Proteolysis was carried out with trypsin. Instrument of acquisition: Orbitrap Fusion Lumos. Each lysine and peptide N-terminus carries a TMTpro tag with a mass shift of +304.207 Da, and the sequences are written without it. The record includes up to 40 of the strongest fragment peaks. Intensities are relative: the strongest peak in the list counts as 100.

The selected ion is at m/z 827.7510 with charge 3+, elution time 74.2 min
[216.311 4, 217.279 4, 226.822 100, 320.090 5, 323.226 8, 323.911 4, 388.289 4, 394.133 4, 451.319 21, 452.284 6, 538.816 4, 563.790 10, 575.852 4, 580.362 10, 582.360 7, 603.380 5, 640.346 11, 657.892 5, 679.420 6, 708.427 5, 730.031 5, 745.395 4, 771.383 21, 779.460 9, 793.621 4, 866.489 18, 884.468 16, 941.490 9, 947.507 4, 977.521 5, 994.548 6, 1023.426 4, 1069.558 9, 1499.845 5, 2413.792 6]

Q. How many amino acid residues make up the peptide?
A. Residues: 17.

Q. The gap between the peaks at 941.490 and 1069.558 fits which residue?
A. For a gap of 128.068, the match is glutamine (Q), with residue mass 128.059.

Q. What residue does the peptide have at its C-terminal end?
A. Lysine, symbol K.

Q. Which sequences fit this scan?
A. FGMMLGQGM(ox)DVQSAQEK
ID confidence: 99%
Could also be: n/a

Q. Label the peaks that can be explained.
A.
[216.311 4 [none], 217.279 4 [none], 226.822 100 [none], 320.090 5 [internal GM(ox)D], 323.226 8 [none], 323.911 4 [none], 388.289 4 [none], 394.133 4 [none], 451.319 21 [y1], 452.284 6 [b1], 538.816 4 [none], 563.790 10 [none], 575.852 4 [none], 580.362 10 [y2], 582.360 7 [none], 603.380 5 [none], 640.346 11 [b3], 657.892 5 [none], 679.420 6 [none], 708.427 5 [y3], 730.031 5 [none], 745.395 4 [none], 771.383 21 [b4], 779.460 9 [y4], 793.621 4 [none], 866.489 18 [y5], 884.468 16 [b5], 941.490 9 [b6], 947.507 4 [none], 977.521 5 [y6-17], 994.548 6 [y6], 1023.426 4 [none], 1069.558 9 [b7], 1499.845 5 [none], 2413.792 6 [none]]

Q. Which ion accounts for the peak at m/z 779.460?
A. The ion y4 gives the peak at m/z 779.460; it corresponds to the last 4 residues (AQEK), charge 1+.

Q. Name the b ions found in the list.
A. b1, b3, b4, b5, b6 and b7.

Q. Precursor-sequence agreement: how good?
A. Computed m/z 827.7526, giving -1.9 ppm error.